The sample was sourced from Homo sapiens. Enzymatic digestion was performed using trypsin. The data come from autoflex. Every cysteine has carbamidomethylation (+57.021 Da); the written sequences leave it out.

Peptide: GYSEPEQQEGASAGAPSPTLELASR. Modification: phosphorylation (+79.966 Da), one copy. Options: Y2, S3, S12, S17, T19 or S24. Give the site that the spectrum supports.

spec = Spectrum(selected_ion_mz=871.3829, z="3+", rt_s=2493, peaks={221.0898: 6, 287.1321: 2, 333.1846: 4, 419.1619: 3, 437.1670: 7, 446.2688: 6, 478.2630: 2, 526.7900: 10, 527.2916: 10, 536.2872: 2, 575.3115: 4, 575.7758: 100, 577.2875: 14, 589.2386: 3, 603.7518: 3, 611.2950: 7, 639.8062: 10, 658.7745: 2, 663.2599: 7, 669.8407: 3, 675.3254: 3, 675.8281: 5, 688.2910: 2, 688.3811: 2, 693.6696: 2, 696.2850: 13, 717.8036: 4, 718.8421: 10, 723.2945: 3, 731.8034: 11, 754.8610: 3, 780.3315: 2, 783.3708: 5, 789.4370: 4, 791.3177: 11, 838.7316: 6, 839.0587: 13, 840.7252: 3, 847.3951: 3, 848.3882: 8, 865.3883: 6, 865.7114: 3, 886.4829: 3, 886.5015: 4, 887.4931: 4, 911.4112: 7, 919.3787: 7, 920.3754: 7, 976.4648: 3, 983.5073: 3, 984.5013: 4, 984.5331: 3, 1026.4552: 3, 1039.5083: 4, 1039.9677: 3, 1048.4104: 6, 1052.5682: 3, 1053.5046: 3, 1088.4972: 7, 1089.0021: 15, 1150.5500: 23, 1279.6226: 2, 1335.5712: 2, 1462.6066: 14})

Site assignment: S17 (GYSEPEQQEGASAGAPS(ph)PTLELASR). The signal assigned to y7 at 789.4370 and y8 at 886.5015 is compatible with S17 and not with T19. Take y10^2 at 575.7758, y10 at 1150.5500 and b15 at 1462.6066: this evidence fits S17 and not S12. Agreement with y3 at 333.1846, y4 at 446.2688 and y8 at 886.5015 is found for S17 but not for S24.

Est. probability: 0.99
Matched peaks:
mz,ion
221.0898,b2
287.1321,internal-GASA
333.1846,y3
419.1619,b4-18
437.1670,b4
446.2688,y4
478.2630,y9-98^2
526.7900,y10-98^2
527.2916,y10-98^2+i
575.3115,y5
575.7758,y10^2
611.2950,y11^2
639.8062,y12^2
663.2599,b6
675.3254,y13^2
718.8421,y14^2
789.4370,y7
791.3177,b7
838.7316,parent-98^3
839.0587,parent-98^3+i
847.3951,y17^2
865.3883,parent-18^3
865.7114,parent-17^3
886.5015,y8
911.4112,y18^2
919.3787,b8
920.3754,b8+i
1039.5083,y21-98^2
1039.9677,y20^2
1048.4104,b9
1052.5682,y10-98
1053.5046,y9
1088.4972,y21^2
1089.0021,y21^2+i
1150.5500,y10
1462.6066,b15